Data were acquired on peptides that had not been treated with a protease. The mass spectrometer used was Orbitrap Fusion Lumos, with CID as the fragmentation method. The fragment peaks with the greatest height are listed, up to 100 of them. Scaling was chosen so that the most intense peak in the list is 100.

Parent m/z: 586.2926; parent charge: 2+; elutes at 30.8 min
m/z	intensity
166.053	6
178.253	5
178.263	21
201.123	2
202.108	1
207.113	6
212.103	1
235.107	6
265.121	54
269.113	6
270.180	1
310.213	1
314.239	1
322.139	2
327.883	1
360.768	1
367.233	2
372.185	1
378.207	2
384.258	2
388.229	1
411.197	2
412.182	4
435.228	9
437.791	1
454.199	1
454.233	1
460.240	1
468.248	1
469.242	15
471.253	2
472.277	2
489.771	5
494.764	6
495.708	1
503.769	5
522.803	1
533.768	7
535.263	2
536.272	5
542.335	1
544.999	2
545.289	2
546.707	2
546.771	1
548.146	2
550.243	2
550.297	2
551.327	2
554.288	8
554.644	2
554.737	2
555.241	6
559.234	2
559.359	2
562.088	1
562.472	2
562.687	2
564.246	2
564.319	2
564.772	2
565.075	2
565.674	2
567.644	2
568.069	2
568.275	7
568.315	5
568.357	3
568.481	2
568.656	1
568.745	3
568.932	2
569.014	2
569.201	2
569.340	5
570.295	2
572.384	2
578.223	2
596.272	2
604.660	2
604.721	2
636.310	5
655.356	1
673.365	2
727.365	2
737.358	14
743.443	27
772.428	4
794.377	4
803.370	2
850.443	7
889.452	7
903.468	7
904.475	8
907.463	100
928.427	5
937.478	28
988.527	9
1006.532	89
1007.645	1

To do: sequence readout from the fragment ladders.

The neutral mass calculated from the precursor m/z 586.2926 and charge 2+ is 1170.571 Da.

y fragments, read from the C-terminus, starting with one water and one proton (19.018):
y1 166.053: +147.035 = M(+15.99)
y2 265.121: +99.068 = V
y3 378.207: +113.086 = L/I
y4 435.228: +57.021 = G
y5 536.272: +101.044 = T
y ion 850.443: +314.171 = a gap that could be K + W
y ion 937.478: +87.035 = S
Delta mass, final y ion to intact peptide (MH+): 234.10 = a gap that could be A + Y, or F + S, or H + P

b ladder, starting at 1.007 for a proton, read from the N-terminus:
b2 235.107: +234.100 = a gap that could be A + Y, or F + S, or H + P
b3 322.139: +87.032 = S
b5 535.263: +213.124 = a gap that could be G + R, or N + V
b6 636.310: +101.047 = T
b7 737.358: +101.048 = T
b8 794.377: +57.019 = G
b9 907.463: +113.086 = L/I
b10 1006.532: +99.069 = V
(MH+ - H2O) less the final b ion: 147.04 = M(+15.99)

Together the steps give (234.100 Da)S(213.124 Da)TTGLVM[Oxidation], with each open stretch written as its mass. Read L as L or I.

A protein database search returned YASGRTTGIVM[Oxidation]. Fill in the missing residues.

234.100 Da is YA, whose residues add up to 234.100.
213.124 Da is GR, whose residues add up to 213.123.
Whole peptide: calculated 1170.570 Da, measured 1170.571.

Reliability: secure
Peak annotations: 166.05 = y1; 265.12 = y2; 378.21 = y3; 435.23 = y4; 536.27 = y5; 850.44 = y8; 937.48 = y9; 469.24 = y9 2+; 235.11 = b2; 322.14 = b3; 535.26 = b5; 636.31 = b6; 737.36 = b7; 794.38 = b8; 907.46 = b9; 454.23 = b9 2+; 1006.53 = b10; 503.77 = b10 2+; 201.12 = y2-CH4SO; 472.28 = y5-CH4SO; 460.24 = y9-H2O 2+; 889.45 = b9-H2O; 988.53 = b10-H2O; 494.76 = b10-H2O 2+; 207.11 = a2; 270.18 = int. GIV